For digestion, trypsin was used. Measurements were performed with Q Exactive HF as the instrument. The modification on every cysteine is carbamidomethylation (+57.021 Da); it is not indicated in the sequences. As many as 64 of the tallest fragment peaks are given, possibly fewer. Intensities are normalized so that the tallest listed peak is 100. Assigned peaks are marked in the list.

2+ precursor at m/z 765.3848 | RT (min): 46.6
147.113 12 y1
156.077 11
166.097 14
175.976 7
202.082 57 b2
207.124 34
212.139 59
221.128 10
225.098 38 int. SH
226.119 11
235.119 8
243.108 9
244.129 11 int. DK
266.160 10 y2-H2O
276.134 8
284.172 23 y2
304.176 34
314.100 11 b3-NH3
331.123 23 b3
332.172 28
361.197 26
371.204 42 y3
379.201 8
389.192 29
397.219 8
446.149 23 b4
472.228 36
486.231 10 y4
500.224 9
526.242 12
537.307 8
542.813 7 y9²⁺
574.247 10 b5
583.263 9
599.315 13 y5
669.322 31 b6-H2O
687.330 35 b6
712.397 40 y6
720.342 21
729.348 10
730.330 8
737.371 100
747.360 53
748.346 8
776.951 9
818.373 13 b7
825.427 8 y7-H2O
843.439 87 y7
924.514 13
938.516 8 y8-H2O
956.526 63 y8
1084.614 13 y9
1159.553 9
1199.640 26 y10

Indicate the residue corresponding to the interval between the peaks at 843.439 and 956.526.
The interval measures 113.087 and matches leucine or isoleucine (L/I), residue mass 113.084.

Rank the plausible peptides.
SNEDKIMLLDSHK
Probability correct: 99%

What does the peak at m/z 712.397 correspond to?
The peak at m/z 712.397 is assigned to y6, which represents the last 6 residues (LLDSHK), charge 1+.

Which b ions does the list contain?
b2, b3, b4, b5, b6 and b7.

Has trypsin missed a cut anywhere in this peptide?
Cleavage was missed after K5, for a total of 1.